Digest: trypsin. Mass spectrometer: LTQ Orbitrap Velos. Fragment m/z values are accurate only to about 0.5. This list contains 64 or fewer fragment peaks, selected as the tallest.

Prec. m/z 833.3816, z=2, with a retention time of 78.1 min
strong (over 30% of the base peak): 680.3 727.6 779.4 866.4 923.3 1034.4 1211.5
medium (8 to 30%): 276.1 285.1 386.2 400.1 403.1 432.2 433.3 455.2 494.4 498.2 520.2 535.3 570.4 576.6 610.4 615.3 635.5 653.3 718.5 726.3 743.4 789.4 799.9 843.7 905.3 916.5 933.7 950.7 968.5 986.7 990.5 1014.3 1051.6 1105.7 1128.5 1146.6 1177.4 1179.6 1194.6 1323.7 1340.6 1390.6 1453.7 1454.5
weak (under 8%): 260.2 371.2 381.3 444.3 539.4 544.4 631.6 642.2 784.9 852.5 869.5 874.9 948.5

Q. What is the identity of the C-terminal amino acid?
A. Lysine (K).

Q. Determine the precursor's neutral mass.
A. Result 1664.749 Da; calc: (m/z − 1.00728) × 2.

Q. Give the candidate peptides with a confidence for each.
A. VLLEC[Carbamidomethyl]QGSVC[Carbamidomethyl]DEEK
Reliability: confident, 99%

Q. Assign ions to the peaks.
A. {"y2": 276.1, "y4": 520.2, "y5": 680.3, "y6": 779.4, "y7": 866.4, "y8": 923.3, "y9": 1051.6, "y10": 1211.5, "y11": 1340.6, "y12": 1453.7, "y12++": 727.6, "b4": 455.2, "b5": 615.3, "b6": 743.4, "b10": 1146.6, "b12": 1390.6, "y9-NH3": 1034.4, "y12-H2O++": 718.5, "b6-NH3": 726.3, "b8-H2O": 869.5, "b9-H2O": 968.5, "b10-H2O": 1128.5}